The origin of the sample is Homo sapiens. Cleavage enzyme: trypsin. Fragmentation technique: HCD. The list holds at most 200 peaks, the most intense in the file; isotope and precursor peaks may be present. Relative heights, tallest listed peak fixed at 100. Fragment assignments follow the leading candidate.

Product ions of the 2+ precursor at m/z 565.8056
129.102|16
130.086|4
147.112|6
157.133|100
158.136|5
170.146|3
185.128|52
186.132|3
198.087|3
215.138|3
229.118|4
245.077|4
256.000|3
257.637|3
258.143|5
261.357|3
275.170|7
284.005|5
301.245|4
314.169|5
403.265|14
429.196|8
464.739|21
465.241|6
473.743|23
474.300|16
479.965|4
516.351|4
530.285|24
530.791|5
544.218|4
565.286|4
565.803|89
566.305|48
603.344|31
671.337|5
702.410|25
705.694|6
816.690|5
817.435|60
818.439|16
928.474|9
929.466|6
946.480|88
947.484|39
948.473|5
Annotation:
y1: 147.112
y2: 275.170
y3: 403.265
y4: 474.300
y5: 603.344
y6: 702.410
y7: 817.435
y8: 946.480
y8²⁺: 473.743
y9²⁺: 530.285
b2: 185.128
b3: 314.169
b4: 429.196
y1-H2O: 129.102
y1-NH3: 130.086
y2-NH3: 258.143
y8-H2O: 928.474
y8-H2O²⁺: 464.739
a2: 157.133
precursor²⁺: 565.803
int(VE): 229.118
int(ED): 245.077
a2 13C: 158.136
b2 13C: 186.132
y8-H2O²⁺ 13C: 465.241
y9²⁺ 13C: 530.791
precursor²⁺ 13C: 566.305
y7 13C: 818.439
y8 13C: 947.484
Assignment: ALEDVEAKQK
Confidence: 0.99
Not ruled out: none found
PTMs: none | Formula: C48H83N13O18 | Calculated monoisotopic mass: 1129.5979 Da | Cleavages seen: 9 of 9 | Protein match: MORC family CW-type zinc finger protein 1 (MORC1, Q86VD1) | Protein positions: 328-337 | Observed mass: 1129.597 Da